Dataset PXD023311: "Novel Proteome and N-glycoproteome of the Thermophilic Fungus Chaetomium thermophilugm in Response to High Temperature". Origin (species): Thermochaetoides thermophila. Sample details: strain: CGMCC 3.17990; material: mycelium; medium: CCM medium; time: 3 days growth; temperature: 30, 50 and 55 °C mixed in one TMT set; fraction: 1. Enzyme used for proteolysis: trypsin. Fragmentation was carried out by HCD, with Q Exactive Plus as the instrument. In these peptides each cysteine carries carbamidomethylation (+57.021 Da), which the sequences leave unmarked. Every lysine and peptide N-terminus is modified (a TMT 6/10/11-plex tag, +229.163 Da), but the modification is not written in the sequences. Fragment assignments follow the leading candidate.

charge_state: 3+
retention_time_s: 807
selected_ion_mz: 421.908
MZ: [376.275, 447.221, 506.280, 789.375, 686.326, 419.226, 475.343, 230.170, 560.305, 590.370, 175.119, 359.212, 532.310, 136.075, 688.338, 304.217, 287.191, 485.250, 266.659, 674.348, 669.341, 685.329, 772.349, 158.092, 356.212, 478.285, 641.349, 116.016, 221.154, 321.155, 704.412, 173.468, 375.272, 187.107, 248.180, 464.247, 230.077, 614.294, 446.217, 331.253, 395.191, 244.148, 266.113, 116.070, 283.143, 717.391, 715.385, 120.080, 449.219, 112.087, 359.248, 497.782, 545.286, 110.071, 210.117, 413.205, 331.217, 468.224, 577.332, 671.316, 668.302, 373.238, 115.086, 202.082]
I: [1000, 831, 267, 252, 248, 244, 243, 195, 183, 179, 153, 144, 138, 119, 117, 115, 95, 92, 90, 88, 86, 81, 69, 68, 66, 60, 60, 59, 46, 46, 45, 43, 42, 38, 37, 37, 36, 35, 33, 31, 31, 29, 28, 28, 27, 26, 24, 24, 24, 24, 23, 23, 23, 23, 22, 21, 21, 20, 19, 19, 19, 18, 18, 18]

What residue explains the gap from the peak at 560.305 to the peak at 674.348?
Gap of 114.043 observed, consistent with residue mass 114.043 for asparagine (N).

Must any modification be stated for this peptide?
No modification to report.

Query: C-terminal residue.
Lysine [K].

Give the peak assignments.
376.275 y1, 447.221 b2, 789.375 b5, 419.226 a2, 475.343 y2, 230.170 intact tag, 560.305 b3, 590.370 y3, 532.310 a3, 287.191 b1, 674.348 b4, 772.349 b5-NH3, 704.412 y4, 230.077 internal ND, 359.248 y1-NH3, 202.082 internal ND-CO

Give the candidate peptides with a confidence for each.
GCINDVK
Reliability: high

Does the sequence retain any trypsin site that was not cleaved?
None present.

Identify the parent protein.
Peptidase C14 caspase domain-containing protein (CTHT_0074520, G0SI51, Chaetomium thermophilum), residues 135 to 141.

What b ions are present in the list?
b1, b2, b3, b4 and b5.

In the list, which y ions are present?
y1, y2, y3 and y4.